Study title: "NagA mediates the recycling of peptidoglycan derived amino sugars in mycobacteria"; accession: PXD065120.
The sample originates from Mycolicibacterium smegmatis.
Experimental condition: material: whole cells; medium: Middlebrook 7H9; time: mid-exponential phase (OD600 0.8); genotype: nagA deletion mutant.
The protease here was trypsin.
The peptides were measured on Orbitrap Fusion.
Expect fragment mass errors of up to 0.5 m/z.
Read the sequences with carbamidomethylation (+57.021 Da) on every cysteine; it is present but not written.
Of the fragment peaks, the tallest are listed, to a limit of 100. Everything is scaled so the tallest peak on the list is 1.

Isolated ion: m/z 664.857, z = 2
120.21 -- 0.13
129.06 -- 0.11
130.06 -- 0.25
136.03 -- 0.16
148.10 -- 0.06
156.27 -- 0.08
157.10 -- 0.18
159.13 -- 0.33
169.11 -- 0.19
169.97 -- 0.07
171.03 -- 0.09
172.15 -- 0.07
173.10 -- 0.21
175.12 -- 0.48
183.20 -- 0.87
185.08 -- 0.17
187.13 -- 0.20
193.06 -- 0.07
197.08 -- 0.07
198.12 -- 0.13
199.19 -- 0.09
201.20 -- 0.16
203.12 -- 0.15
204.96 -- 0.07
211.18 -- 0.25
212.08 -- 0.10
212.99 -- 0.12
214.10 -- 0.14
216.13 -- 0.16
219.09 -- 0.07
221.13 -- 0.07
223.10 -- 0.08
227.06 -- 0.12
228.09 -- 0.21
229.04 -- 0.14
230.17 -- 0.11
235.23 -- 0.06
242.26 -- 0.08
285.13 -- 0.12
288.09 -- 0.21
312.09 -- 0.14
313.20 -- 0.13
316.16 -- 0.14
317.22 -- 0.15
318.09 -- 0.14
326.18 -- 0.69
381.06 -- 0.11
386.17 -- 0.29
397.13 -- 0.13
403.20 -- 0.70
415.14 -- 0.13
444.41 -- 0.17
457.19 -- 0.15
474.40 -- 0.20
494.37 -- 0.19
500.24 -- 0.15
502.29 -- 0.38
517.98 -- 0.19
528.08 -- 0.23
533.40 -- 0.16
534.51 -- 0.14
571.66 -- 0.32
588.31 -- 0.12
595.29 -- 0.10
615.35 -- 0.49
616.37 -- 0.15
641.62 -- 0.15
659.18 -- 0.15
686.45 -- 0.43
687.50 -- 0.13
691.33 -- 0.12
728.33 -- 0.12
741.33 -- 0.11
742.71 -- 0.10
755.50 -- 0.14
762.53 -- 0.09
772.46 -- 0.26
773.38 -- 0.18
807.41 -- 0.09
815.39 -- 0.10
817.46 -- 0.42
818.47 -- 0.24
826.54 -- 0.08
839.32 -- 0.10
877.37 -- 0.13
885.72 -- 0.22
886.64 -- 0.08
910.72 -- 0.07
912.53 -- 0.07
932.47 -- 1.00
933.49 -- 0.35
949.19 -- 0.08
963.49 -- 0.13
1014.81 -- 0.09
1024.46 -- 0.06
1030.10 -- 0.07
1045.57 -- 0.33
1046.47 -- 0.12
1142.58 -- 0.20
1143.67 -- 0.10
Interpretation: VSPLDMALVPMR
Reliability: secure
Modifications: none
Calculated mass: 1327.6992 Da
Backbone bonds with an ion: 9 of 11
Neutral mass: 1327.699 Da
Annotated peaks:
175.12 y1
403.20 y3
502.29 y4
615.35 y5
686.45 y6
817.46 y7
932.47 y8
1045.57 y9
1142.58 y10
571.66 y10++
187.13 b2
397.13 b4
157.10 y1-H2O
386.17 y3-NH3
169.11 b2-H2O
159.13 a2
616.37 y5 M+1
687.50 y6 M+1
818.47 y7 M+1
933.49 y8 M+1
1046.47 y9 M+1
1143.67 y10 M+1